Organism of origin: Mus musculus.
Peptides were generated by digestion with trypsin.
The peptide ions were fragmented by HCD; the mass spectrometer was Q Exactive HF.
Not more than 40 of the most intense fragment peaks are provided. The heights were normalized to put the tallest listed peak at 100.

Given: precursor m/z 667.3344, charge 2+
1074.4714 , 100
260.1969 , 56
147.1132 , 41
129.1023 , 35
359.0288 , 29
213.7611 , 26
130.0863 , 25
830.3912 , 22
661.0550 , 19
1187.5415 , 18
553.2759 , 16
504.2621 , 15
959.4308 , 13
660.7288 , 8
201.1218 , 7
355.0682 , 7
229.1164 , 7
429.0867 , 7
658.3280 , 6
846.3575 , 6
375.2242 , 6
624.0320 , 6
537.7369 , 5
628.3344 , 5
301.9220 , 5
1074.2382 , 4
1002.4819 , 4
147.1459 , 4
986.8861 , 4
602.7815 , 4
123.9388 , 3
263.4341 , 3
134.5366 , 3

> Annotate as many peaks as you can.
y1-18 129.1023; y1-17 130.0863; y1 147.1132; a2 201.1218; b2 229.1164; y2 260.1969; y3 375.2242; y4 504.2621; b10^2 537.7369; y10^2 553.2759; b6 628.3344; prec-18^2 658.3280; b8 830.3912; b9 959.4308; b10 1074.4714; b11 1187.5415

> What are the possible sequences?
  VEGRVSSDEDLK (0.99)

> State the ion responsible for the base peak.
The peak at m/z 1074.4714 is b10: the first 10 residues (VEGRVSSDED), charge 1+.